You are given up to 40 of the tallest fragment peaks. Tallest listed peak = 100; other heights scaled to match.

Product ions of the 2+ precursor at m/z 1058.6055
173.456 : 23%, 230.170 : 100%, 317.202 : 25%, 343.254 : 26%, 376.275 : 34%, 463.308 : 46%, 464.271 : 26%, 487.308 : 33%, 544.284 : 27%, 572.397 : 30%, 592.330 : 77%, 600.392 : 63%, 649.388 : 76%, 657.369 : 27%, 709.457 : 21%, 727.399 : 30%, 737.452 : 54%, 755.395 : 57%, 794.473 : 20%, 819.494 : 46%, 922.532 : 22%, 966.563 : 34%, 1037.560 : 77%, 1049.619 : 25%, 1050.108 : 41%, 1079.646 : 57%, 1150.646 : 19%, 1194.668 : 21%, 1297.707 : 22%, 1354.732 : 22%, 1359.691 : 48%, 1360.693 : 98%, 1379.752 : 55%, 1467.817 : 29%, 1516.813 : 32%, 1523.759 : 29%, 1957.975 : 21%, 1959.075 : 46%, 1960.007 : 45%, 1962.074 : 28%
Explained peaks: y1 = 376.275, y2 = 463.308, y3 = 649.388, y5 = 819.494, y6 = 966.563, y7 = 1079.646, y8 = 1194.668, y10 = 1379.752, y11 = 1516.813, b1 = 343.254, b3 = 487.308, b4 = 600.392, b5 = 737.452, b6 = 794.473, b7 = 922.532, b8 = 1037.560, b9 = 1150.646, b10 = 1297.707, b11 = 1354.732, b12 = 1467.817, a4 = 572.397, a5 = 709.457, whole tag = 230.170
Rank 1: (tmt)-LSGLHGQDLFGIWSK(tmt) - confident, 99%
Modified residues: a TMT 6/10/11-plex tag on the N-terminus and a TMT 6/10/11-plex tag on K15
Chemical formula: C93[13C]8H156N22[15N]2O25
Precursor mass error: +3.9 ppm
Backbone bonds with an ion: 13 of 14
From protein: Prostatic acid phosphatase (ACP3, P15309)
Position in protein: 194-208
Organism: Homo sapiens

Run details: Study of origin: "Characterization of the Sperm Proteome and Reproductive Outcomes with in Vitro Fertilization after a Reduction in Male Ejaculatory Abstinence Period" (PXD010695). Organism: Homo sapiens. Sample conditions: material: sperm from semen; clinical group: normal. Digestion protease: trypsin. Instrument: Orbitrap Fusion (fragmentation by HCD).